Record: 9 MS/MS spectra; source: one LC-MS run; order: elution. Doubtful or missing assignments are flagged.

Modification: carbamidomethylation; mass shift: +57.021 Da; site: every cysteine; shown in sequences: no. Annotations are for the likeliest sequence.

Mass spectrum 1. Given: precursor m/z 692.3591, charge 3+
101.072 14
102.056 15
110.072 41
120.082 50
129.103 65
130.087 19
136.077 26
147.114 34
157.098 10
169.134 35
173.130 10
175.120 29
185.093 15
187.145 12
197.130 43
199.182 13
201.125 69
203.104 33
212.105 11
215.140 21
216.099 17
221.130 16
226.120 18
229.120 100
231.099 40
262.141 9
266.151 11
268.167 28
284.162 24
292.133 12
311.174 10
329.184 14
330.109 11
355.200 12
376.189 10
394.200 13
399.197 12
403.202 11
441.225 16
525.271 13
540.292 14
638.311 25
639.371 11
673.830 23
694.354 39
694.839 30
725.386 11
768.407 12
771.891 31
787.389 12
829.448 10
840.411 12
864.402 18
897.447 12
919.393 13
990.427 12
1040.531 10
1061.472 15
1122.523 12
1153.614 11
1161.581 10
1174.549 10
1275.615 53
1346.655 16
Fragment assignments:
ion	m/z
y1	147.11
y2	262.14
y7	864.40
y11	1275.62
y11^2	638.31
y12	1346.66
y12^2	673.83
y14^2	771.89
b2	229.12
y1-H2O	129.10
y1-NH3	130.09
b17-NH3^2	897.45
a2	201.13
int. SPV-H2O	266.15
int. PVA	268.17
int. SPV	284.16
int. SPVA	355.20
imm E	102.06
Top hit: VEITSPVAPNSISEEKEDK via the M+3 peak (0.90)

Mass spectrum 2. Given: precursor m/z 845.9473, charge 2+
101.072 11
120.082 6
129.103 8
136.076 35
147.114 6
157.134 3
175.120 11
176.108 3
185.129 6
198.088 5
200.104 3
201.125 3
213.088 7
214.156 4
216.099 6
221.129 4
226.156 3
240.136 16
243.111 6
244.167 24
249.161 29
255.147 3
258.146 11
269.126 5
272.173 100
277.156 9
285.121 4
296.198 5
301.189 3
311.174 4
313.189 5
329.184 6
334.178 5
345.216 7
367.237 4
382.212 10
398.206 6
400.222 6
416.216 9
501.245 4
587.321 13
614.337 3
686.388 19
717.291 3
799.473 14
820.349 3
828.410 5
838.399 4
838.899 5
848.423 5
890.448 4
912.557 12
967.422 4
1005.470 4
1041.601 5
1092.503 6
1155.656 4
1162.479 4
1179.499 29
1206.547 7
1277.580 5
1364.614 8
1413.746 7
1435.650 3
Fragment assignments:
ion	m/z
y1	147.11
y2	244.17
y3	345.22
y5	587.32
y6	686.39
y7	799.47
y8	912.56
y9	1041.60
y13	1413.75
b2	277.16
b3	334.18
y1-H2O	129.10
y2-H2O	226.16
a2	249.16
imm Q	101.07
imm Y	136.08
Top hit: LYGSNNELIVNQTPK via the M+1 peak (0.99)

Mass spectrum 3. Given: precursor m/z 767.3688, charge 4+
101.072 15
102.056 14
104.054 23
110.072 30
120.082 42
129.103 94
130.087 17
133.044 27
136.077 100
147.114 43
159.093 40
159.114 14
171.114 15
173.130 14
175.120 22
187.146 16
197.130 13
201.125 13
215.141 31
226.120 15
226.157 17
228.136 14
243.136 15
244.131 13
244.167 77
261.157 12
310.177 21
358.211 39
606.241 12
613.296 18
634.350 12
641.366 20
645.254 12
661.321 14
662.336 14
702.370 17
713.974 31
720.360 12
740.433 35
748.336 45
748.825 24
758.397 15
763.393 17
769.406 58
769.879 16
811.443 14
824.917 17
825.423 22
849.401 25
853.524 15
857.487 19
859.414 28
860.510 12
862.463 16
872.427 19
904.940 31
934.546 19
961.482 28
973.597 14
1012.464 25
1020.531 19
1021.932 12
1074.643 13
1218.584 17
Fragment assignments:
ion	m/z
y1	147.11
y2	244.17
y7	661.32
y9	849.40
y10	1012.46
b2	244.13
b7	872.43
b11^2	662.34
b14^2	824.92
b15^2	904.94
b16^2	961.48
y1-H2O	129.10
y1-NH3	130.09
y2-H2O	226.16
b2-H2O	226.12
imm Q	101.07
imm E	102.06
imm M	104.05
imm H	110.07
imm C(cam)	133.04
imm Y	136.08
b14^2 M+1	825.42
Top hit: DKQSLHYPKPEDPICIMYTSGSTGDPK via the M+2 peak (0.90)

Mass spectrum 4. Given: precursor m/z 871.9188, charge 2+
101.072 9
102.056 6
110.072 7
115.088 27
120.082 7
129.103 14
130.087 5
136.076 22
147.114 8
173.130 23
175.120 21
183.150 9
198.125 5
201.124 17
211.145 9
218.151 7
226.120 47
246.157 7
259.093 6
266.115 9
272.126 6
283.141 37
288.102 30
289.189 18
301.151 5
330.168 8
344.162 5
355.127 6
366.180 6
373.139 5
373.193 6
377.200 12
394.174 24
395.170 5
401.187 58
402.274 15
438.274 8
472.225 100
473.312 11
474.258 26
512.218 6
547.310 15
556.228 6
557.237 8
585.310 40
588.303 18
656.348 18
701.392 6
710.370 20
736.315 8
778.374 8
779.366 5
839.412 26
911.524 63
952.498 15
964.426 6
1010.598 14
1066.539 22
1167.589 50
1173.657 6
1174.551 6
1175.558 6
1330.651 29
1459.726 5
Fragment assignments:
ion	m/z
y1	175.12
y2	246.16
y3	377.20
y5	547.31
y6	710.37
y7	839.41
y8	952.50
y9	1066.54
y10	1167.59
y11	1330.65
b3-H2O	266.12
b4-H2O	394.17
b5-H2O	557.24
a1	102.06
int. GPQ	283.14
int. GLMA	373.19
imm Q	101.07
imm Y	136.08
Top hit: EGPQYTNLEYGLMAR via the M+1 peak (0.99)

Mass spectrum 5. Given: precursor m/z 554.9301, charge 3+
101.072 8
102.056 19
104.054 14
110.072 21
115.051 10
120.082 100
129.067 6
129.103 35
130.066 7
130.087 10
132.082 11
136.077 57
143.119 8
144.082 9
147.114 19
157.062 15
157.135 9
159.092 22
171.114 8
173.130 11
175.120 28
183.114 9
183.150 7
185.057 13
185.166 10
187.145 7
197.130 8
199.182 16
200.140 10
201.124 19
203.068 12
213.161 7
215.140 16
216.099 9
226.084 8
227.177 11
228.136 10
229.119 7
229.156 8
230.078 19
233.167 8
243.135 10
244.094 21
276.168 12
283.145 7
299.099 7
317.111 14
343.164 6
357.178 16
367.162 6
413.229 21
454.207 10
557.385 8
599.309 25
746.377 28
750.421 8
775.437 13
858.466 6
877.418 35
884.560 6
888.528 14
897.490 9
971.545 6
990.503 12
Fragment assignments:
ion	m/z
y1	175.12
y2	276.17
y3	413.23
y4	599.31
y5	746.38
y6	877.42
y7	990.50
b2	203.07
b3	317.11
b2-H2O	185.06
b3-H2O	299.10
int. N[Deamidated]NI	343.16
int. INE	357.18
imm E	102.06
imm M	104.05
imm H	110.07
imm F	120.08
imm W	159.09
Top hit: SN[Deamidated]NINEIMFWHTR (0.85); SNN[Deamidated]INEIMFWHTR (0.15)

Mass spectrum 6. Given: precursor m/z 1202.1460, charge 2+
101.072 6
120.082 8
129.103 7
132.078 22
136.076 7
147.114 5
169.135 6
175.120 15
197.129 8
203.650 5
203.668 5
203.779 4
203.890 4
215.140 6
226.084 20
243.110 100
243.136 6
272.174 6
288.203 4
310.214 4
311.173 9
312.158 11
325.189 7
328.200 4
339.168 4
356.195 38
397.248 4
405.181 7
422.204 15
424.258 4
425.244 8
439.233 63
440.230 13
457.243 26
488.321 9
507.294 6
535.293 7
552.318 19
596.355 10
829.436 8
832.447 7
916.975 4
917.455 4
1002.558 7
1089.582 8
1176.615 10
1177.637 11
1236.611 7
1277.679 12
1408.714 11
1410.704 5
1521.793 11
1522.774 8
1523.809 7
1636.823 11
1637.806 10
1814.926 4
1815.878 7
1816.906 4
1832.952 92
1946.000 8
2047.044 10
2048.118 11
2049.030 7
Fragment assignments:
ion	m/z
y1	175.12
y2	288.20
y4	488.32
y7	832.45
y9	1002.56
y10	1089.58
y11	1176.62
y12	1277.68
y13	1408.71
y14	1521.79
y15	1636.82
y17	1832.95
y17^2	916.98
y18	1946.00
y19	2047.04
b2	243.11
b3	356.20
b4	457.24
y17-H2O	1814.93
b2-NH3	226.08
b3-NH3	339.17
b4-H2O	439.23
b5-H2O	552.32
a3	328.20
int. PV-CO	169.14
int. PV	197.13
int. IT	215.14
int. LPV	310.21
int. PVD	312.16
imm Q	101.07
Top hit: NQITLPVDLMTSSGLSQESLLR via the M+1 peak (0.99)

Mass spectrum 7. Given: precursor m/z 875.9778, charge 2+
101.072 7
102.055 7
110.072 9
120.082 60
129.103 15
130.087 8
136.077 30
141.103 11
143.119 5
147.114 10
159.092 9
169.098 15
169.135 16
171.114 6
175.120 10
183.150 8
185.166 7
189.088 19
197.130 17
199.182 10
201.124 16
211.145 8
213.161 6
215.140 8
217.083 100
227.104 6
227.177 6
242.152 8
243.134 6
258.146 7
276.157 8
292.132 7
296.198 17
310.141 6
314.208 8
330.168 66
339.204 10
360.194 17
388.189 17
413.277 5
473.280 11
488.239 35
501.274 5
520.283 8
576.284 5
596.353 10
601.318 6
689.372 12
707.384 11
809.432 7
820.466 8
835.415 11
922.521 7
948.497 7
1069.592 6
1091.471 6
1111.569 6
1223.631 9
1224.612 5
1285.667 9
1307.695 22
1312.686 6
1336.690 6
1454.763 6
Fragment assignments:
ion	m/z
y1	147.11
y2	276.16
y4	488.24
y5	601.32
y7	835.42
y9	1111.57
y11	1307.70
b2	217.08
b3	330.17
y1-H2O	129.10
y1-NH3	130.09
y2-H2O	258.15
a2	189.09
int. PV-CO	169.14
int. IP-CO	183.15
int. PV	197.13
int. LI-CO	199.18
int. LS	201.12
int. IP	211.15
int. EL-CO	215.14
int. LI	227.18
int. EL	243.13
int. PVY	360.19
int. IPVY	473.28
int. PVYLSF	707.38
imm E	102.06
imm F	120.08
imm Y	136.08
Top hit: SELIPVYLSFIPDEK via the M+1 peak (0.99)

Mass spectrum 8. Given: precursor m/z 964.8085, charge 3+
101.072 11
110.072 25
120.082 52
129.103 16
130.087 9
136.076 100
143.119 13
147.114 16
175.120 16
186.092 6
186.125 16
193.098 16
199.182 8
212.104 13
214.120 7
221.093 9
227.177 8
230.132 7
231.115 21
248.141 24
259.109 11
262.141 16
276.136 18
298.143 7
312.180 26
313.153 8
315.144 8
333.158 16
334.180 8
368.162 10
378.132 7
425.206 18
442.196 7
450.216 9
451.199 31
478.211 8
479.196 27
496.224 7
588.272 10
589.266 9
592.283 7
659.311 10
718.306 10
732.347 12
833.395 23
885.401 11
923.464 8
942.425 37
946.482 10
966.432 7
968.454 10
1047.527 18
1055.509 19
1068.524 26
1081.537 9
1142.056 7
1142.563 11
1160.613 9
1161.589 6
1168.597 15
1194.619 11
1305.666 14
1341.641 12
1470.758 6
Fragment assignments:
ion	m/z
y1	147.11
y2	262.14
y3	425.21
y4	588.27
y5	659.31
y7	885.40
y8	942.43
y9	1055.51
y10	1168.60
y11	1305.67
y19^2	1142.06
b2	276.14
b3	333.16
b4	496.22
b9	1068.52
y1-H2O	129.10
y1-NH3	130.09
b2-NH3	259.11
b3-H2O	315.14
b4-H2O	478.21
b4-NH3	479.20
b5-NH3	592.28
a1	101.07
a2	248.14
int. GY-CO	193.10
int. LI-CO	199.18
int. PN	212.10
int. GY	221.09
int. LI	227.18
int. PEA	298.14
int. PNT	313.15
int. GYL	334.18
int. FGY	368.16
int. PNTE	442.20
int. PNTEF	589.27
int. PNTEFE	718.31
imm H	110.07
imm F	120.08
imm Y	136.08
y19^2 M+1	1142.56
Top hit: QFGYLFPNTEFEIHLIGPEAYYDK via the M+1 peak (0.98)

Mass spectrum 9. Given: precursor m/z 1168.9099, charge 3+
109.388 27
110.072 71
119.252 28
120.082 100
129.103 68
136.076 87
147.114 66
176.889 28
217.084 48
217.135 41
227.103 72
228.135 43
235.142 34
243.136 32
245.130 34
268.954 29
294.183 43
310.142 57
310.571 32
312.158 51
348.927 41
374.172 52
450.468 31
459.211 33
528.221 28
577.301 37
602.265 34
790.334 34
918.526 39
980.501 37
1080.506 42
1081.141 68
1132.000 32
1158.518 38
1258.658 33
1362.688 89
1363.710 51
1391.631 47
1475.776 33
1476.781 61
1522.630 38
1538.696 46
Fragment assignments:
ion	m/z
y1	147.11
y2	294.18
y7	918.53
y11	1362.69
y12	1475.78
b2	217.08
b4	459.21
b12	1391.63
b13	1538.70
y1-H2O	129.10
y10-NH3	1258.66
b3-H2O	312.16
b5-H2O	528.22
int. PF-CO	217.14
int. PE	227.10
int. NL	228.14
int. IE	243.14
int. PF	245.13
int. PFE	374.17
imm H	110.07
imm F	120.08
imm Y	136.08
y12 M+1	1476.78
Top hit: DTIESETNKPFEFPETYISEIDFHNLLFK via the M+1 peak (0.80); DTIESETNKPFEFPETYISEIDFHN[Deamidated]LLFK (0.05)

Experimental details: Origin (species): Candida albicans. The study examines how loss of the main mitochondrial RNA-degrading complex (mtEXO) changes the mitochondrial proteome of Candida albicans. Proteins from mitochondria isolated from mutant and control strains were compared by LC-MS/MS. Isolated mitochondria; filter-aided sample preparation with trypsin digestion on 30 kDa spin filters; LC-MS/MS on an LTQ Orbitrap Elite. The protein sample was treated with trypsin for digestion. Fragment spectra were generated by HCD and measured on LTQ Orbitrap Elite.